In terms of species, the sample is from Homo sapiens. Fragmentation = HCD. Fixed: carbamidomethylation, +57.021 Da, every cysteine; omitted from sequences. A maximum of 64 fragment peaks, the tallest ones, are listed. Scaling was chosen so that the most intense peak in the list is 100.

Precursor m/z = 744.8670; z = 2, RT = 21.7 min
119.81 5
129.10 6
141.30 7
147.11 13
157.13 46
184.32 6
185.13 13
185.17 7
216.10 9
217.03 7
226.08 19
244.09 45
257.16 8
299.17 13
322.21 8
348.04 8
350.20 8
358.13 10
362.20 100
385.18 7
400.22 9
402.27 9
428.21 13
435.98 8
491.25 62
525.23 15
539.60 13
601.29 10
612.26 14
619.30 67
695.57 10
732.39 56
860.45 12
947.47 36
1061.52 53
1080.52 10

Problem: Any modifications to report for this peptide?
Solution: No.

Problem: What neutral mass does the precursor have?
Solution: 1487.719 Da, i.e. (m/z − 1.00728) × 2.

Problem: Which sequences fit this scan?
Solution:
1) ALNENSQLQESQK	99%

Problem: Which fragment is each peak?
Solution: y1-H2O 129.10 | y1 147.11 | a2 157.13 | b2 185.13 | internal SQ 216.10 | internal NE-H2O 226.08 | internal NE 244.09 | y2-H2O 257.16 | b3 299.17 | internal NEN 358.13 | y3 362.20 | a4 400.22 | b4 428.21 | y4 491.25 | b5-NH3 525.23 | y5-H2O 601.29 | b6-NH3 612.26 | y5 619.30 | y6 732.39 | y7 860.45 | y8 947.47 | y9 1061.52